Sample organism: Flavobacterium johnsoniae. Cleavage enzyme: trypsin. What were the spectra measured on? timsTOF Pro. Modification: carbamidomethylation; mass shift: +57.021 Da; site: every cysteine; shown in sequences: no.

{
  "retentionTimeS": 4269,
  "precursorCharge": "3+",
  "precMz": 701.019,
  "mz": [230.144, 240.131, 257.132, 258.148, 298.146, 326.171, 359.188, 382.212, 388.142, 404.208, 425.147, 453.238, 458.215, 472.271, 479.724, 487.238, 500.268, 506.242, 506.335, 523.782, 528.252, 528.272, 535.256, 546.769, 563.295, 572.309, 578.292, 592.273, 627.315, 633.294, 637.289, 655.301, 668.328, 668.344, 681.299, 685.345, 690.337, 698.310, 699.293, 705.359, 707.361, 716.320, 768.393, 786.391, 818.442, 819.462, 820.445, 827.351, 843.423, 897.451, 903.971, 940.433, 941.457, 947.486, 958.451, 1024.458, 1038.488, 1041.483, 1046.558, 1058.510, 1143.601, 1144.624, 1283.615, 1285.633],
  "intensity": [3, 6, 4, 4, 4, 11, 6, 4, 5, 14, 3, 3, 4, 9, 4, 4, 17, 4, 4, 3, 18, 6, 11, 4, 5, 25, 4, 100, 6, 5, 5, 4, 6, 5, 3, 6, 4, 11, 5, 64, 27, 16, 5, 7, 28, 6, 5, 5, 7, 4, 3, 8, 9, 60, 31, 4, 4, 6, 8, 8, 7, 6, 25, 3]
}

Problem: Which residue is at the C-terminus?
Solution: K = lysine.

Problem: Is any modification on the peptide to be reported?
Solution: No reportable modification.

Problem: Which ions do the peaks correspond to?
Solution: 404.208 [y4] | 535.256 [y5 +M] | 592.273 [y6 +G] | 705.359 [y7 +I] | 818.442 [y8 +I] | 947.486 [y9 +E] | 1046.558 [y10 +V] | 523.782 [y10++] | 1143.601 [y11 +P] | 572.309 [y11++] | 500.268 [b5] | 685.345 [b7 +AN] | 786.391 [b8 +T] | 843.423 [b9 +G] | 958.451 [b10 +D] | 1283.615 [b13 +PVE] | 258.148 [y2-H2O] | 563.295 [y11-H2O++] | 326.171 [b3-H2O] | 668.328 [b7-NH3] | 768.393 [b8-H2O] | 940.433 [b10-H2O] | 1038.488 [b11-NH3]

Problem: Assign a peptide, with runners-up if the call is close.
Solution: IETGVANTGDPVEIIGMGAEK - 99%

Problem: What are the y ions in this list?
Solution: y4, y5, y6, y7, y8, y9, y10 and y11.

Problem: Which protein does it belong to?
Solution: Elongation factor Tu (tuf, A5FIJ9), residues 232 to 252.

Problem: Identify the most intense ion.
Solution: That's y6 at m/z 592.273, in other words the last 6 residues (GMGAEK), charge 1+.

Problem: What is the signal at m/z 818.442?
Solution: m/z 818.442 is due to y8, that is, the last 8 residues (IIGMGAEK), charge 1+.